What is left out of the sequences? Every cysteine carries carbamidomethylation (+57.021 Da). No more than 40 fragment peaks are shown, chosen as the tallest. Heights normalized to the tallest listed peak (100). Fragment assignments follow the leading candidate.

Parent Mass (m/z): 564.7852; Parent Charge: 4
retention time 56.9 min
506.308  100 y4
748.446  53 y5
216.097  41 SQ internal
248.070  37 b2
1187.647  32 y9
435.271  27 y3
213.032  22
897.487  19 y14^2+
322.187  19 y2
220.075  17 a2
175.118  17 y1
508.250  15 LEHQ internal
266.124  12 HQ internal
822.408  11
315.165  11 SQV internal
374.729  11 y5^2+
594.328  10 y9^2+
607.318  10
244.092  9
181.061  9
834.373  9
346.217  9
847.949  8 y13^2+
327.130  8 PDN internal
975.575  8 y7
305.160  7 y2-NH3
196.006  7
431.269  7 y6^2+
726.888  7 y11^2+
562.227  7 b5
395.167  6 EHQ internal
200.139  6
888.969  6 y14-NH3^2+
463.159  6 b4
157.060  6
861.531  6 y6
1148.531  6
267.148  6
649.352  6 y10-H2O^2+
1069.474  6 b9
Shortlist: {"SCSQVLEHQPDNIK[GG]ALFR": "99%"}
Mods: a diglycine remnant of ubiquitin on K14 | Molecular formula: C96H154N30O31S | Calculated mass: 2255.1117 Da | Bond coverage: 12 of 17 | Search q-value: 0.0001 | Protein: Peptidyl-prolyl cis-trans isomerase FKBP8 (Fkbp8, O35465) | Protein positions: 284-301 | Taxon: Mus musculus | Order taken from the database: S1-C2, S3-Q4, L6-E7, H8-Q9, P10-D11

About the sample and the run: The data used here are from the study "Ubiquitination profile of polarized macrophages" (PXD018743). The sample was taken from Mus musculus. Sample details: material: macrophages; treatment: lipopolysaccharide; extract: K-ε-GG ubiquitin remnant peptide enrichment. The peptides result from digestion with trypsin. Acquisition: HCD on Q Exactive.